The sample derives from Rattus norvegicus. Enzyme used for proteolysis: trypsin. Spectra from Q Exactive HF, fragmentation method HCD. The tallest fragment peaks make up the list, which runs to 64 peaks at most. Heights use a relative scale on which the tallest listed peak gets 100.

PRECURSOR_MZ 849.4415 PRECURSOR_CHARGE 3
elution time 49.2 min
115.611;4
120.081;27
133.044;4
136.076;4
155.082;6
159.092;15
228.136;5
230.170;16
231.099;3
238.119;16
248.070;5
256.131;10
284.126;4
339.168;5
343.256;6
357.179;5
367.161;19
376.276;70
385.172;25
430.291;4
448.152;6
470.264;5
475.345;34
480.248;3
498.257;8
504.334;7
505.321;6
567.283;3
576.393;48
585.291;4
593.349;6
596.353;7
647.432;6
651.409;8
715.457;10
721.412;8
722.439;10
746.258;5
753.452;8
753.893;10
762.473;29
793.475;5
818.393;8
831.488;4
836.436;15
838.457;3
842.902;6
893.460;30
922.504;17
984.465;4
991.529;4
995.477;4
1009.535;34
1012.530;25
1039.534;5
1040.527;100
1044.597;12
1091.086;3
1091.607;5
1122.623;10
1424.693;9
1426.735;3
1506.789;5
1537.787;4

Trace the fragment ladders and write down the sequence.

The 3+ precursor ion, m/z 849.4415, has neutral mass 2545.303 Da.

In the y series, reading runs from the C-terminus and begins at water plus a proton (19.018):
y1 376.276: +357.258 = K(+229.16)
y2 475.345: +99.069 = V
y3 576.393: +101.048 = T
y4 762.473: +186.080 = W
y5 922.504: +160.031 = C(+57.02)
y6 1009.535: +87.031 = S
y7 1122.623: +113.088 = L/I
y 1506.789: +384.166 = an unassigned stretch
How far from the last y ion to MH+? 1039.52 = an unassigned stretch

b ions: N-terminus first, starting mass one proton (1.007):
b1 343.256: +342.249 = L/I with the terminal +229.16
b2 430.291: +87.035 = S
b3 593.349: +163.058 = Y
b4 721.412: +128.063 = Q
b5 836.436: +115.024 = D
b6 893.460: +57.024 = G
b7 1040.527: +147.067 = F
b 1424.693: +384.166 = an unassigned stretch
b 1537.787: +113.094 = L/I

Sequence with mass gaps: [TMT6plex]-LSYQDGF<gap 384.166>LSC[Carbamidomethyl]WTVK[TMT6plex]. L is written for L/I.

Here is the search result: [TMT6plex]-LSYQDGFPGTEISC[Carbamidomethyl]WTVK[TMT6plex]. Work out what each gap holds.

384.166 Da is PGTE, whose residues add up to 384.164.
Peptide mass: 2545.293 Da (calculated).

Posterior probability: 99%
Fragment matches: 1040.527 is b7+ | 376.276 is y1+ | 576.393 is y3+ | 1009.535 is y6+ | 475.345 is y2+ | 893.460 is b6+ | 762.473 is y4+ | 120.081 is immonium F | 1012.530 is a7+ | 385.172 is internal-PGTE | 922.504 is y5+ | 238.119 is internal-PGT-H2O | 230.170 is whole tag | 836.436 is b5+ | 159.092 is immonium W | 753.893 is y11++ | 256.131 is internal-PGT | 1122.623 is y7+ | 1424.693 is b11+ | 498.257 is internal-PGTEI | 721.412 is b4+ | 593.349 is b3+ | 155.082 is internal-PG | 343.256 is b1+ | 248.070 is internal-SC[Carbamidomethyl] | 1506.789 is y11+ | 430.291 is b2+ | 1537.787 is b12+ | 991.529 is y6-H2O+ | 585.291 is internal-PGTEIS | 136.076 is immonium Y | 133.044 is immonium C(cam) | 231.099 is internal-TE